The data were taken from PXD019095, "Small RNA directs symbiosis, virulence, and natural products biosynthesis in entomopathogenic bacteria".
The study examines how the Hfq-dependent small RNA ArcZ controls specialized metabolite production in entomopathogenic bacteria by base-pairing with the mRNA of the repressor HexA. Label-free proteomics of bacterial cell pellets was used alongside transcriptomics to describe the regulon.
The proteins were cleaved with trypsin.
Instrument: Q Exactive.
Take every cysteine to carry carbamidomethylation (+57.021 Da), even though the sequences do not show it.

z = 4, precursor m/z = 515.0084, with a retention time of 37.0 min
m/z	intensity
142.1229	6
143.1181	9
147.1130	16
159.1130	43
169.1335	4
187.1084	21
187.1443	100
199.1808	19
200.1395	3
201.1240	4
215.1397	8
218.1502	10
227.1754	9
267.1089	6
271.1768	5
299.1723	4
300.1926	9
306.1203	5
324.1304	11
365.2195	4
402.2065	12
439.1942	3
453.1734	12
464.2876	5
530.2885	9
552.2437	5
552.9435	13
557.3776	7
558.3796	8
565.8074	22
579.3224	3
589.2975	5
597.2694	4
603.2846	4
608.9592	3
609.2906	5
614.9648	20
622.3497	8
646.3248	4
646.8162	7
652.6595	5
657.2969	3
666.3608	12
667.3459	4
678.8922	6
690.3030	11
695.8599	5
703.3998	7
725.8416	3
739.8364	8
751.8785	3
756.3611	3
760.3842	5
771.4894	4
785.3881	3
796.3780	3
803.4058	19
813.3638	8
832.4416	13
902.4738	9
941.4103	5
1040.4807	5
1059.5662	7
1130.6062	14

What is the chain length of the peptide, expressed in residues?
A total of 18 residues.

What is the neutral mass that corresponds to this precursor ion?
Multiplying (m/z − 1.00728) by 4 gives a neutral mass of 2056.004 Da.

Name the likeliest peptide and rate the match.
1. TIGEHEVNFQVHSDVFAK | 99%

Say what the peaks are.
147.1130 (y1), 187.1443 (a2), 200.1395 (y2-H2O), 201.1240 (y2-NH3), 215.1397 (b2), 218.1502 (y2), 267.1089 (int. EH), 306.1203 (int. GEH-H2O), 324.1304 (int. GEH), 365.2195 (y3), 402.2065 (y7++), 439.1942 (int. VHSD), 453.1734 (int. GEHE), 464.2876 (y4), 552.9435 (y14+++), 614.9648 (y16+++), 646.3248 (y11++), 652.6595 (y17+++), 695.8599 (y12++), 760.3842 (y13++), 785.3881 (y7-H2O), 803.4058 (y7), 902.4738 (y8)
Looks chimeric with: SVLIAGGIEAEKLDK, 3+, precursor 514.96. Ions: 187.1084 (b2), 300.1926 (b3), 703.3998 (y6), 832.4416 (y7), 1059.5662 (y10), 1130.6062 (y11)